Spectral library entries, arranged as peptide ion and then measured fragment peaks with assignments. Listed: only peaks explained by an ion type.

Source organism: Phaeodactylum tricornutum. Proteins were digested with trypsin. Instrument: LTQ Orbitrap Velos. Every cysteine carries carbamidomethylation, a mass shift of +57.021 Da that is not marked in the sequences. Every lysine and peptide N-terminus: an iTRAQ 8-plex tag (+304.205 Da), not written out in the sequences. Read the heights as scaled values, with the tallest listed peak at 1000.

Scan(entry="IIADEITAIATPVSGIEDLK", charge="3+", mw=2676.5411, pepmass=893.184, ions={1433.811: (144, "y11"), 1416.818: (164, "b11"), 1398.796: (78, "b11-H2O"), 1362.776: (188, "y10"), 1315.773: (167, "b10"), 1261.725: (1000, "y9"), 1244.738: (371, "b9"), 1164.681: (109, "y8"), 1131.652: (849, "b8"), 1113.645: (261, "b8-H2O"), 1065.604: (554, "y7"), 1060.613: (237, "b7"), 1042.605: (251, "b7-H2O"), 978.575: (346, "y6"), 959.570: (419, "b6"), 921.551: (117, "y5"), 887.515: (71, "prec-NH3+++"), 846.485: (684, "b5"), 808.469: (391, "y4"), 717.442: (252, "b4"), 679.425: (272, "y3"), 631.366: (380, "y9++"), 602.413: (136, "b3"), 564.399: (354, "y2"), 454.264: (67, "PVSGI internal"), 451.315: (611, "y1"), 418.293: (388, "b1"), 341.181: (129, "PVSG internal"), 305.209: (179, "intact tag"), 286.177: (84, "ITA internal"), 284.160: (113, "PVS internal"), 197.129: (260, "PV internal"), 185.129: (86, "IA internal"), 173.092: (85, "TA internal"), 169.133: (233, "PV-CO internal"), 155.081: (62, "TA-H2O internal")})
Confidence: 0.99

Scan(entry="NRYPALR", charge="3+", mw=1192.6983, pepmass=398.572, ions={906.508: (95, "b5"), 619.355: (339, "y5"), 558.327: (330, "b2-NH3"), 510.298: (161, "b6++"), 456.294: (1000, "y4"), 453.757: (723, "b5++"), 439.265: (100, "y4-NH3"), 419.253: (152, "b1"), 418.238: (123, "b4++"), 392.902: (174, "prec-NH3+++"), 392.569: (111, "prec-H2O+++"), 369.712: (255, "b3++"), 359.240: (135, "y3"), 305.209: (100, "intact tag"), 288.181: (509, "b2++"), 271.175: (67, "y2-NH3"), 228.650: (128, "y4++"), 175.119: (655, "y1"), 136.076: (487, "immonium Y"), 112.087: (139, "immonium R-NH3")})
Confidence: 0.99

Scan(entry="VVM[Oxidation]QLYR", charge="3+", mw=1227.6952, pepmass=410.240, ions={825.427: (139, "y6"), 778.439: (52, "b4"), 761.428: (65, "y6-CH4SO"), 726.360: (433, "y5"), 709.332: (85, "y5-NH3"), 662.361: (164, "y5-CH4SO"), 650.382: (88, "b3"), 579.324: (740, "y4"), 562.298: (75, "y4-NH3"), 561.313: (29, "y4-H2O"), 503.347: (542, "b2"), 451.268: (281, "y3"), 413.217: (213, "y6++"), 404.705: (75, "y6-NH3++"), 404.561: (23, "prec-NH3+++"), 404.278: (1000, "b1"), 388.905: (511, "prec-CH4SO+++"), 381.219: (68, "y6-CH4SO++"), 376.283: (68, "a1"), 363.683: (147, "y5++"), 355.171: (42, "y5-NH3++"), 338.182: (229, "y2"), 331.685: (74, "y5-CH4SO++"), 276.102: (38, "M[Oxidation]Q internal"), 247.112: (54, "VM[Oxidation] internal"), 175.119: (91, "y1"), 136.075: (29, "immonium Y")})
Confidence: 0.99

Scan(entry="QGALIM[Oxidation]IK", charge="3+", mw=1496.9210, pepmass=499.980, ions={934.532: (95, "b6"), 787.495: (298, "b5"), 760.522: (46, "y4-CH4SO"), 711.434: (266, "y3"), 674.410: (1000, "b4"), 647.436: (182, "y3-CH4SO"), 646.416: (96, "a4"), 564.398: (437, "y2"), 561.326: (767, "b3"), 533.332: (101, "y7++"), 490.290: (222, "b2"), 478.646: (238, "prec-CH4SO+++"), 451.314: (634, "y1"), 433.267: (106, "b1"), 412.765: (31, "y4++"), 380.763: (36, "y4-CH4SO++"), 356.220: (66, "y3++"), 324.221: (71, "y3-CH4SO++"), 305.210: (89, "intact tag"), 261.126: (74, "IM[Oxidation] internal"), 233.132: (116, "IM[Oxidation]-CO internal")})
Confidence: 0.99